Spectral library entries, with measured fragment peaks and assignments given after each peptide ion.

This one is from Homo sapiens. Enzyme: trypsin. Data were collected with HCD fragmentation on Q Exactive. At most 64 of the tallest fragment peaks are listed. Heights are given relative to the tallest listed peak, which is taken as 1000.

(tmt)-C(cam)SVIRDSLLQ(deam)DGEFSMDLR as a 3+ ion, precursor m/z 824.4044
120.081[139] [F immonium]
124.087[46]
136.076[51]
156.114[52]
158.093[54] [y1-NH3]
175.119[262] [y1]
183.149[38]
188.160[37]
201.124[50] [internal-SL]
230.171[464] [cleaved tag]
248.181[186]
253.166[40]
255.109[65]
271.177[85] [y2-NH3]
288.204[1000] [y2]
326.146[43]
331.125[36]
362.206[47] [a1]
376.276[242]
377.240[58]
390.202[59] [b1]
430.194[33]
432.255[42]
444.768[38]
447.314[37]
477.234[58] [b2]
480.761[81] [b6++]
489.361[120]
490.323[37]
524.279[33] [b7++]
566.821[42]
576.302[128] [b3]
580.819[48] [b8++]
588.430[55]
621.304[33] [y5]
643.436[54]
661.390[39] [a4]
689.387[75] [b4]
689.476[46]
701.883[60] [b10++]
723.405[36]
759.396[311] [b11++]
768.373[61] [y6]
787.908[46] [b12++]
788.408[50] [b12++ M+1]
792.453[81]
794.503[36]
838.435[64]
852.430[147] [b13++]
943.488[69] [b6-NH3]
954.436[209] [y8]
960.979[46]
969.981[35]
1012.508[40]
1030.520[80] [b7-NH3]
1069.469[58] [y9]
1092.515[104] [b17++]
1143.609[39] [b8-NH3]
1157.542[44]
1159.055[52]
1198.507[69] [y10]
1311.586[45] [y11]
2026.893[37]
2029.914[36]
Est. probability: 0.99

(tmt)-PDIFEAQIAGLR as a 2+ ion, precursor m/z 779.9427
120.081[246] [F immonium]
136.076[94]
158.092[87] [y1-NH3]
159.092[79]
173.149[64]
175.119[358] [y1]
186.153[91]
188.160[82]
200.103[56]
213.087[73]
230.170[1000] [cleaved tag]
248.181[251]
343.254[86]
362.135[86]
365.239[66]
370.266[57]
376.276[386]
397.206[253]
399.235[58] [y4-NH3]
406.212[66]
416.262[70] [y4]
432.725[242]
441.730[110]
442.250[705] [b2]
463.308[80]
498.271[55]
523.287[416]
546.382[69]
555.334[179] [b3]
572.822[102]
608.340[208]
613.315[164]
635.357[119]
643.363[61]
673.863[67]
687.386[75]
702.402[134] [b4]
728.442[253] [y7]
764.399[58]
772.409[74]
800.477[95]
831.446[279] [b5]
857.487[93] [y8]
877.484[58]
882.452[95]
902.484[169] [b6]
991.485[104]
995.536[78]
1002.553[55] [a7]
1004.556[157] [y9]
1030.542[303] [b7]
1045.568[123]
1117.639[446] [y10]
1143.626[66] [b8]
1215.662[73]
1232.664[75] [y11]
1329.715[193]
1383.730[73]
1384.733[82]
1386.740[137]
1400.750[146]
1401.755[329]
1403.765[365]
1404.765[379]
Est. probability: 0.99

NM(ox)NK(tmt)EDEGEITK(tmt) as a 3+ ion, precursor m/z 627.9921
153.066[56]
170.092[115]
173.149[51]
181.061[324]
186.153[21]
187.071[55] [internal-EG]
198.087[98] [b2-CH4SO]
215.139[20] [internal-IT]
217.082[20] [internal-ED-CO]
226.082[17]
227.066[23] [internal-ED-H2O]
229.167[23]
230.170[670] [cleaved tag]
245.059[65] [b2-NH3]
245.077[64] [internal-ED]
248.180[82]
250.082[39]
262.085[156] [b2]
278.077[24]
295.103[22]
298.103[20]
310.175[21]
312.129[16] [b3-CH4SO]
313.244[109]
326.684[19]
330.270[88]
337.678[18]
367.197[17] [b4++]
375.273[18]
376.276[512] [y1]
382.692[48]
431.200[18]
440.206[47]
444.310[17] [internal-NK(tmt)-CO]
459.311[24] [y2-H2O]
472.309[127] [internal-NK(tmt)]
477.323[1000] [y2]
487.306[40] [internal-K(tmt)E]
564.345[190]
583.344[18] [internal-NK(tmt)E-H2O]
584.322[22] [internal-K(tmt)ED-H2O]
590.408[453] [y3]
596.344[95]
601.351[68] [internal-NK(tmt)E]
602.334[96] [internal-K(tmt)ED]
701.440[39] [y4-H2O]
716.377[120] [internal-NK(tmt)ED]
719.450[107] [y4]
758.462[19] [y5-H2O]
776.471[289] [y5]
810.944[83] [y10++]
828.399[16]
845.418[17]
887.502[55] [y6-H2O]
905.515[85] [y6]
913.459[17] [b6-CH4SO]
1020.545[71] [y7]
1031.485[39]
1131.565[17] [y8-H2O]
1149.584[41] [y8]
1228.571[17] [b9-CH4SO]
1351.716[17]
1449.744[19]
1465.781[19]
Est. probability: 0.99

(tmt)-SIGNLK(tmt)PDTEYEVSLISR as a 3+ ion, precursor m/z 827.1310
120.081[45]
136.076[161] [Y immonium]
138.055[34]
158.093[32] [y1-NH3]
173.150[82]
175.119[251] [y1]
186.153[90]
201.124[40] [internal-SL]
213.087[36] [internal-PD]
229.167[32]
230.170[1000] [cleaved tag]
248.181[285]
262.151[35] [y2]
289.208[36] [a1]
313.244[41]
314.134[33] [internal-PDT]
317.202[226] [b1]
376.276[213]
402.291[46] [a2]
430.287[132] [b2]
443.178[33] [internal-PDTE]
473.330[273]
487.310[35] [b3]
522.353[242]
536.351[537] [b6++]
536.388[39]
575.352[47] [y5]
601.352[216] [b4]
642.389[362] [b8++]
674.418[145] [y6]
686.439[94] [a5]
714.435[148] [b5]
731.461[110]
735.281[33] [internal-PDTEYE]
757.432[185] [b10++]
821.460[116] [parent-NH3+++]
838.967[115] [b11++]
849.380[41]
853.492[38]
883.481[38] [y13++]
903.488[221] [b12++]
916.581[145]
920.418[98]
953.024[94] [b13++]
966.526[91] [y8]
987.531[49] [b14-H2O++]
988.027[74] [b14-NH3++]
996.534[36] [b14++]
997.038[82] [y15++]
1025.547[34] [y16++]
1026.057[84]
1125.592[33]
1128.655[84]
1153.622[37]
1154.134[138]
1161.124[41]
1161.638[76]
1162.634[337]
1196.614[475] [y10]
1198.610[35]
1311.658[35]
1408.693[420] [y12]
2169.150[73]
2171.122[41]
Est. probability: 0.99